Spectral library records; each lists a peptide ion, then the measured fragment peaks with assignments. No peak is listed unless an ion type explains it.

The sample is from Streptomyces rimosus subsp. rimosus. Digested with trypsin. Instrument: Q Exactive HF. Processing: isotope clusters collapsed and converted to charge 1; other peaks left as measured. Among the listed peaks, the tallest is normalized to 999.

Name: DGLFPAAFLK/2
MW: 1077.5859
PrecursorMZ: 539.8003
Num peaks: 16
86.097 999 imm(L/I)
120.081 234 imm(F)
129.103 46 y(1)-H2O
141.102 52 int(PA-CO)
147.113 47 y(1)
169.097 100 int(PA)
173.056 54 b(2)
240.135 138 int(PAA)
258.145 65 a(3)
286.140 131 b(3)
323.702 37 y(6) 2+
387.204 54 int(FPAA)
500.285 42 int(PAAFL)
549.341 46 y(5)
646.392 219 y(6)
793.456 68 y(7)
Confidence: 0.99